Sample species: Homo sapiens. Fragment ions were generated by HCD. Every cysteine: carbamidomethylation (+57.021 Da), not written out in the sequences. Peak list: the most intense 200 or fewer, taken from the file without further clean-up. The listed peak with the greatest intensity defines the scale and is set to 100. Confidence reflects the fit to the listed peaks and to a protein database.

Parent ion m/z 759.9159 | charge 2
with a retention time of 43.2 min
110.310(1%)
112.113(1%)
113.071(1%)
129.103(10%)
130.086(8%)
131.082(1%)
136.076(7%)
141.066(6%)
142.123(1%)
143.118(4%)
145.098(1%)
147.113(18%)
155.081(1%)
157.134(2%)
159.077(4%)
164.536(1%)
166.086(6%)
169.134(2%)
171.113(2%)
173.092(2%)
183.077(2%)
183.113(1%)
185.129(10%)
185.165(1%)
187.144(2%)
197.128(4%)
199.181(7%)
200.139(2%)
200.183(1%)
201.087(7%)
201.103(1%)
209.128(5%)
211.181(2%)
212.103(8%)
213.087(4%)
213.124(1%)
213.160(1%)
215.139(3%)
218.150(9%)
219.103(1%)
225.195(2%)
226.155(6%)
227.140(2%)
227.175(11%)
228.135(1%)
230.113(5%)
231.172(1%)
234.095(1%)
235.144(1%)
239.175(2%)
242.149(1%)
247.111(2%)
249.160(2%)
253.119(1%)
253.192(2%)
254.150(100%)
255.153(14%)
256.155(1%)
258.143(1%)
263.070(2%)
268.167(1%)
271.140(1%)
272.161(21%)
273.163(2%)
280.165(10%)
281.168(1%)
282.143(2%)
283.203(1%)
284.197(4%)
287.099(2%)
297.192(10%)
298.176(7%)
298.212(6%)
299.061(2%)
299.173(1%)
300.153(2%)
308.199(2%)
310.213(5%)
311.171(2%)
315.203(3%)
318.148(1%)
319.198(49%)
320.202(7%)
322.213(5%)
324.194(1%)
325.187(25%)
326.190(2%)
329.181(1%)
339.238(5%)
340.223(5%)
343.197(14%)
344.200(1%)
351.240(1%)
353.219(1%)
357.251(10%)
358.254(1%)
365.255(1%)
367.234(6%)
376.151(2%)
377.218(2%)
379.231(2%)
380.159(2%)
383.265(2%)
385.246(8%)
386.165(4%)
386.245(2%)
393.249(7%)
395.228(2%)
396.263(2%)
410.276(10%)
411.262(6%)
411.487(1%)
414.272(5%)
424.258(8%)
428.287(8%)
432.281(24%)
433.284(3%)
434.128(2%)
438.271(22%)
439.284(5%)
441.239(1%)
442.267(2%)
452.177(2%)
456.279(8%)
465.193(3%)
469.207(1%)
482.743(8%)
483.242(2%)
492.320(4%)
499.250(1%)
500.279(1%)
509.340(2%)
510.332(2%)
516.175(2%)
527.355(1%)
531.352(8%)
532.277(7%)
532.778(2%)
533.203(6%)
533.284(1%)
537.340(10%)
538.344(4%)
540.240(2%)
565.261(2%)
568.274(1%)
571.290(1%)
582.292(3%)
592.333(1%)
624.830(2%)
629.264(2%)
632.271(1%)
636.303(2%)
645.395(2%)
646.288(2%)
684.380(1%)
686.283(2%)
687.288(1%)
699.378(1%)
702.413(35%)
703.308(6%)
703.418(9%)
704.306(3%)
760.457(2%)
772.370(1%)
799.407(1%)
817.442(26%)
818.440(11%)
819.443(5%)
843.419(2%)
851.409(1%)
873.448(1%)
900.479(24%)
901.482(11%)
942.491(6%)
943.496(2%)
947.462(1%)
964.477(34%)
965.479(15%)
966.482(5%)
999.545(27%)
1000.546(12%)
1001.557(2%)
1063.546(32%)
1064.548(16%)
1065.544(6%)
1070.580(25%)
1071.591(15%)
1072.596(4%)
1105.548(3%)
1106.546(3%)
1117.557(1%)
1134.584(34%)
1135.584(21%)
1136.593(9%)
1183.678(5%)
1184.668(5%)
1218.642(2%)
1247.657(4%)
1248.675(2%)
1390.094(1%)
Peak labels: 147.113 y1 | 218.150 y2 | 319.198 y3 | 432.281 y4 | 531.352 y5 | 645.395 y6 | 702.413 y7 | 817.442 y8 | 964.477 y9 | 482.743 y9++ | 1063.546 y10 | 532.277 y10++ | 1134.584 y11 | 1247.657 y12 | 159.077 b2 | 272.161 b3 | 385.246 b4 | 456.279 b5 | 129.103 y1-H2O | 130.086 y1-NH3 | 200.139 y2-H2O | 414.272 y4-H2O | 343.197 y7-NH3++ | 900.479 y9-CH4SO | 999.545 y10-CH4SO | 500.279 y10-CH4SO++ | 1070.580 y11-CH4SO | 1117.557 y11-NH3 | 141.066 b2-H2O | 254.150 b3-H2O | 367.234 b4-H2O | 438.271 b5-H2O | 537.340 b6-H2O | 684.380 b7-H2O | 799.407 b8-H2O | 131.082 a2 | 357.251 a4 | 428.287 a5 | 143.118 int AV-CO | 145.098 int TA-CO | 155.081 int TA-H2O | 157.134 int LA-CO | 171.113 int AV | 173.092 int TA | 185.129 int LA | 185.165 int VI-CO | 187.144 int TL-CO | 197.128 int TL-H2O | 199.181 int LL-CO | 213.160 int VI | 215.139 int TL | 227.175 int LL | 247.111 int VM(+15.99) | 263.070 int M(+15.99)D | 271.140 int GNV | 284.197 int LAV | 287.099 int DGN | 298.212 int LLA | 318.148 int AVM(+15.99) | 386.165 int DGNV | 200.183 int LL-CO isotope | 255.153 b3-H2O isotope | 256.155 b3-H2O 2nd isotope | 273.163 b3 isotope | 320.202 y3 isotope | 358.254 a4 isotope | 386.245 b4 isotope | 433.284 y4 isotope | 483.242 y9++ isotope | 532.778 y10++ isotope | 533.284 y10++ 2nd isotope | 538.344 b6-H2O isotope | 703.418 y7 isotope | 818.440 y8 isotope | 819.443 y8 2nd isotope | 901.482 y9-CH4SO isotope | 965.479 y9 isotope | 966.482 y9 2nd isotope | 1000.546 y10-CH4SO isotope | 1001.557 y10-CH4SO 2nd isotope | 1064.548 y10 isotope | 1065.544 y10 2nd isotope | 1071.591 y11-CH4SO isotope | 1072.596 y11-CH4SO 2nd isotope | 1135.584 y11 isotope | 1136.593 y11 2nd isotope
Sequence: GTLLAVM(+15.99)DGNVITAK
Match probability: 0.99
Modifications: oxidation on M7
Molecular formula: C65H115N17O22S
Calculated monoisotopic mass: 1517.8123 Da
Mass error: +3.2 ppm
Organism: Homo sapiens
Precursor neutral mass: 1517.817 Da
Residues whose order the peaks leave open: G1-T2